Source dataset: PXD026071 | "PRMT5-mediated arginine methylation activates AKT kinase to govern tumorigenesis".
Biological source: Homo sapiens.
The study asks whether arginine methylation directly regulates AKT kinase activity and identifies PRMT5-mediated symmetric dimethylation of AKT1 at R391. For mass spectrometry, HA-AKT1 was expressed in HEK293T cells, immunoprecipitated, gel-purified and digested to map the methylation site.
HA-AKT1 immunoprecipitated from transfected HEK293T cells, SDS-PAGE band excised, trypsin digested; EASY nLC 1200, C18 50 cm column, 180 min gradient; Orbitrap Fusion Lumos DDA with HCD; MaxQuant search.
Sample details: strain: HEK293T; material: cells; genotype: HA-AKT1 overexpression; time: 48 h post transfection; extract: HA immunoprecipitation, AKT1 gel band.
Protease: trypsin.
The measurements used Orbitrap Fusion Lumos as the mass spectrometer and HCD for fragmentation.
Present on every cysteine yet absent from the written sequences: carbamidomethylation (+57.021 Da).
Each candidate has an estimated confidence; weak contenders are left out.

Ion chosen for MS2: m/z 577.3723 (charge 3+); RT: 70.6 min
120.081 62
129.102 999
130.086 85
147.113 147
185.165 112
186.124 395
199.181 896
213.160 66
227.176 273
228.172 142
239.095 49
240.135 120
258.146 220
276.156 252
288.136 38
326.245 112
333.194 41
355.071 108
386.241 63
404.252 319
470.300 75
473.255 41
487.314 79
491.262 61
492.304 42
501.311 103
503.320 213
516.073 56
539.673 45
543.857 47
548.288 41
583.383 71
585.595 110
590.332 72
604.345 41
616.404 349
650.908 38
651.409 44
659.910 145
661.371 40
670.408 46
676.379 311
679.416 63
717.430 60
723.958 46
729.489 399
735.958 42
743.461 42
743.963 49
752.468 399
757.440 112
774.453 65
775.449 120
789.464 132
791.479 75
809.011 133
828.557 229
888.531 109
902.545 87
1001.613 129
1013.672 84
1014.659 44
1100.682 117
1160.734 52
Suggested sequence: LLGKGTFGKVILVKEK (near certain, 99%)
Chemical formula: C82H144N20O20; Theoretical neutral mass: 1729.0866 Da; Share of listed intensity explained: 77%; Protein match: RAC-alpha serine/threonine-protein kinase (AKT1, P31749); Position in protein: 155-170; Precursor neutral mass: 1729.095 Da
Fragment ions: 129.102 y1-H2O; 199.181 a2; 752.468 y14^2+; 729.489 y6; 186.124 internal GK; 616.404 y5; 404.252 y3; 227.176 b2; 276.156 y2; 828.557 y7; 258.146 y2-H2O; 503.320 y4; 147.113 y1; 659.910 y12^2+; 228.172 internal KV; 809.011 y15^2+; 1001.613 b10; 326.245 internal VIL; 185.165 internal VI-CO; 501.311 b10^2+; 902.545 b9; 130.086 y1-NH3; 1013.672 y9; 470.300 internal LVKE; 213.160 internal VI; 774.453 b8; 386.241 y3-H2O; 120.081 immonium F; 717.430 b7; 1160.734 y10; 743.963 y14-H2O^2+ 13C; 723.958 y13^2+; 539.673 y15^3+; 651.409 y12-H2O^2+ 13C; 492.304 b10-H2O^2+; 743.461 y14-H2O^2+; 333.194 internal FGK; 650.908 y12-H2O^2+